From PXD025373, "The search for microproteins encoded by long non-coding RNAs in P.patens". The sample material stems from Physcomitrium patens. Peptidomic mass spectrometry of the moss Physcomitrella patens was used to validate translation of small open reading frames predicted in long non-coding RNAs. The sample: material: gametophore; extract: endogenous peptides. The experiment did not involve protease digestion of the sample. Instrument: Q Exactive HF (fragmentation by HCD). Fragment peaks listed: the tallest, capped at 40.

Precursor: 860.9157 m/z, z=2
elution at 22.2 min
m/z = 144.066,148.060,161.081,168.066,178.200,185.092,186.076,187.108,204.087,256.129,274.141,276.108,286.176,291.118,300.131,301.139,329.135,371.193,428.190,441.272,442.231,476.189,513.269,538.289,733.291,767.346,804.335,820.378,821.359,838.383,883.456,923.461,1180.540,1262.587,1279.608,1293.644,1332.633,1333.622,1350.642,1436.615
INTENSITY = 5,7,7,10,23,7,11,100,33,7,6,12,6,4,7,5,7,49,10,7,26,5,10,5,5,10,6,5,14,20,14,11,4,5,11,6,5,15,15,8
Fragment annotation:
* 187.11 = y2 +PA
* 274.14 = y3 +S
* 371.19 = y4 +P
* 442.23 = y5 +A
* 883.46 = y10
* 1293.64 = y15
* 300.13 = b3 +NGQ
* 428.19 = b4 +Q
* 767.35 = b8
* 838.38 = b9 +A
* 1180.54 = b13
* 1279.61 = b14 +V
* 1350.64 = b15 +A
* 256.13 = y3-H2O
* 820.38 = b9-H2O
* 821.36 = b9-NH3
* 1262.59 = b14-NH3
* 1332.63 = b15-H2O
* 1333.62 = b15-NH3
* 185.09 = internal PS
* 513.27 = internal PSSAVA
Match: NGQQPNGAAPSSAVAPSPA (high)
Elemental formula: C71H113N23O27
Theoretical neutral mass: 1719.8176 Da
Precursor error: -0.5 ppm
Matched intensity: 66%
Precursor neutral mass: 1719.817 Da